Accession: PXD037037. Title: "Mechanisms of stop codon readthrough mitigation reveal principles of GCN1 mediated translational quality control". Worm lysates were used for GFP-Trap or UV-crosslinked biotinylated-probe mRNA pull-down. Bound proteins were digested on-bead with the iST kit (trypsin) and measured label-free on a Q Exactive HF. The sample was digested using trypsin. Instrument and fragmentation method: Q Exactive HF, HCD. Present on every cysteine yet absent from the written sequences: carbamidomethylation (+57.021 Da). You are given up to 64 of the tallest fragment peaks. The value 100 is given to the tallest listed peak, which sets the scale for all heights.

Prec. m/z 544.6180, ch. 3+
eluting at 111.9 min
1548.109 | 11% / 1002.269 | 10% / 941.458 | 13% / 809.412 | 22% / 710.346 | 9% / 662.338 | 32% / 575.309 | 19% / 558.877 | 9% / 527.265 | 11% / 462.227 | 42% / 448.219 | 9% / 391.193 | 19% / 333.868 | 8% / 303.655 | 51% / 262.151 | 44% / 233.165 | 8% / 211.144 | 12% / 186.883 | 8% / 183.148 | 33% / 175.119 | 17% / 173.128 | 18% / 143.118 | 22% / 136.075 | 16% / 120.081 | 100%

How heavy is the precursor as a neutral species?
A neutral mass of 1630.832 Da follows from (m/z − 1.00728) × 3.

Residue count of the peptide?
It has 14 residues.

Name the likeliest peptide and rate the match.
QYVYGVLFSLAESR
Reliability: confident, 99%

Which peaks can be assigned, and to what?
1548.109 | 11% ? / 1002.269 | 10% ? / 941.458 | 13% ? / 809.412 | 22% y7 / 710.346 | 9% b6 / 662.338 | 32% y6 / 575.309 | 19% y5 / 558.877 | 9% ? / 527.265 | 11% ? / 462.227 | 42% y4 / 448.219 | 9% ? / 391.193 | 19% b3 / 333.868 | 8% ? / 303.655 | 51% ? / 262.151 | 44% y2 / 233.165 | 8% ? / 211.144 | 12% ? / 186.883 | 8% ? / 183.148 | 33% ? / 175.119 | 17% y1 / 173.128 | 18% ? / 143.118 | 22% ? / 136.075 | 16% immonium Y / 120.081 | 100% immonium F

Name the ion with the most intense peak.
m/z 120.081 is identified as immonium F, representing the immonium ion of phenylalanine.

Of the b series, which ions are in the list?
b3 and b6.